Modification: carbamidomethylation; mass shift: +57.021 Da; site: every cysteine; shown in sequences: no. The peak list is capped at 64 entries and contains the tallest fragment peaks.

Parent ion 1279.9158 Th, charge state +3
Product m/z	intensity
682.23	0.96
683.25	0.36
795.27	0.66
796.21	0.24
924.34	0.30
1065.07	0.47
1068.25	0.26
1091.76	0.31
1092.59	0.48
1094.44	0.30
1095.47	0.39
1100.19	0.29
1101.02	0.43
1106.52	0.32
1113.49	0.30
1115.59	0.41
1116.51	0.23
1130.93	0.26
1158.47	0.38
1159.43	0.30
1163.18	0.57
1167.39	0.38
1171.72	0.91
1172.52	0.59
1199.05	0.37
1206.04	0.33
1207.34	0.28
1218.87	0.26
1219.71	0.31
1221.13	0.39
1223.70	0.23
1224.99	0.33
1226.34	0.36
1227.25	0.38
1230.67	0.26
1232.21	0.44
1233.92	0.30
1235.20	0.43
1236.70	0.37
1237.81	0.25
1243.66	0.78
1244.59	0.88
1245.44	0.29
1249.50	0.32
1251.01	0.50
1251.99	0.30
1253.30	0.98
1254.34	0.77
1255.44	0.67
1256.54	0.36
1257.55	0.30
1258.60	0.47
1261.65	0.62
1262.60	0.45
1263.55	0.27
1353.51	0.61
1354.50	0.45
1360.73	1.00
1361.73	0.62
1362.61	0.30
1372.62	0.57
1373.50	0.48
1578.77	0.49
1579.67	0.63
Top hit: LIGPN(deam)GEENEIDAPDDSYILDSAENAGLELPYSCR
Estimated confidence: very low
Next best: LIGPNGEENEIDAPDDSYILDSAEN(deam)AGLELPYSCR (very low)
The site of the modification is ambiguous.
Precursor neutral mass: 3836.726 Da
Marked peaks under the best match:
y6+	795.27
y7+	924.34
y9+	1094.44
b11+	1167.39
b13+	1353.51
b26++	1372.62
y22-H2O++	1233.92
y5+ or b7+	682.23
y28++ or b30++	1578.77
y6+ isotope	796.21
b13+ isotope	1354.50

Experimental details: Proteolysis was carried out with trypsin. The fragmentation method was CID. Fragment m/z values are accurate only to about 0.5.